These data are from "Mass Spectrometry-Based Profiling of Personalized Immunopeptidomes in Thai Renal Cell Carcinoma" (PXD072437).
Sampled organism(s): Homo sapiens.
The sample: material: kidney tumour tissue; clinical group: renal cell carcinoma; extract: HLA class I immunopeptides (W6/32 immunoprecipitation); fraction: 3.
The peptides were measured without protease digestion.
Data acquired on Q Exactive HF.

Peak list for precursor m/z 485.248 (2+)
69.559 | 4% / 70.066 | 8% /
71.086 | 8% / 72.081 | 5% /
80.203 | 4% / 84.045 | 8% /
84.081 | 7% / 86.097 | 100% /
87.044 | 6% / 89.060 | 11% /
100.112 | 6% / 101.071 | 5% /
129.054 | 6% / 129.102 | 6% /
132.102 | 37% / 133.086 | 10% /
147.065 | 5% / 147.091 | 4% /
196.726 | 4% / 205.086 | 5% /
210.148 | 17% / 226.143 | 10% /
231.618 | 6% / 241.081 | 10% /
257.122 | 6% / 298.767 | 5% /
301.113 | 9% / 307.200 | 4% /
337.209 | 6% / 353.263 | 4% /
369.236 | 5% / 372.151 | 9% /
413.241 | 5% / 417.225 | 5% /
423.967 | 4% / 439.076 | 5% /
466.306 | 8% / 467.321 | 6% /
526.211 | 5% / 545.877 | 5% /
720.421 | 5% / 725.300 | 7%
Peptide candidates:
#1 [Gln->pyro-Glu]-QEIDGQALL | fairly high, 95%
Formula: C42H68N10O16 | Calculated monoisotopic mass: 968.4815 Da | Matched intensity: 48% | Bond coverage: 4 of 8 | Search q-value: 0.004 | Order taken from the database: Q1-E2, I3-G5, Q6-A7
Annotation:
86.097,Imm-L/I
132.102,y1
241.081,b2
372.151,int. DGQA
301.113,int. DGQ
84.045,a1
725.300,b7
526.211,b5
101.071,Imm-Q